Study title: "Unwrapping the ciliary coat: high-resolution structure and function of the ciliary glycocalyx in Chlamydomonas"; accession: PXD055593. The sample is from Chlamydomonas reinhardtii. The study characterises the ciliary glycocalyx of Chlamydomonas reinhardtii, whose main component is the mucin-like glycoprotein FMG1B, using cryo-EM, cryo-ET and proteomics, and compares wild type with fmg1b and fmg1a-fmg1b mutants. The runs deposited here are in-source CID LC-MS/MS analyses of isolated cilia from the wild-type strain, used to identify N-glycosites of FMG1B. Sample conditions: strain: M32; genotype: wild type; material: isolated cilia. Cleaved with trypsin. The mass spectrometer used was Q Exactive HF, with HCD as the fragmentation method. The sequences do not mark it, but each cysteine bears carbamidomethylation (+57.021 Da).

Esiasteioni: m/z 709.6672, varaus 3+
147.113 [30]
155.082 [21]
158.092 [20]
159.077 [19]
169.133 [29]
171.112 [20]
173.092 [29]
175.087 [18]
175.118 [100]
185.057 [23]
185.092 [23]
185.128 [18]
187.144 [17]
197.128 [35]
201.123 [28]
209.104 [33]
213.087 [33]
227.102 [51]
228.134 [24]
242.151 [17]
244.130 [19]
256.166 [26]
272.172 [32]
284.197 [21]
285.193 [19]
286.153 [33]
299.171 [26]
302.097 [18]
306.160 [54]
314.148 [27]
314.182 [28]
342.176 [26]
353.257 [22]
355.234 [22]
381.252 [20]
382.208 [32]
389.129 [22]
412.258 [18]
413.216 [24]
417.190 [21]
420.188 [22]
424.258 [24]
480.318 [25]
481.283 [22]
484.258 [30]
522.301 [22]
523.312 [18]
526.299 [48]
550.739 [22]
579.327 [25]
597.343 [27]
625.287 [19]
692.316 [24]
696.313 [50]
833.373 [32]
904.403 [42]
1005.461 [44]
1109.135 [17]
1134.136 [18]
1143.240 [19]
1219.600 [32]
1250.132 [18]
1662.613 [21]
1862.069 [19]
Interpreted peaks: 175.12 is y1 | 306.16 is y2 | 696.31 is y5 | 833.37 is y6 | 417.19 is y6 2+ | 904.40 is y7 | 1005.46 is y8 | 1219.60 is y10 | 244.13 is b2 | 158.09 is y1-NH3 | 227.10 is b2-NH3 | 302.10 is internal ADD | 389.13 is internal DSAD
Candidate: KDSADDLYTLTAHFNEMR (0.90)
Modifications: none
Elemental formula: C91H139N25O32S
Calculated mass: 2125.9739 Da
Precursor mass error: +2.8 ppm
Residues the ladder does not order: K1-D2, S3-Y8, T9-L10, F14-E16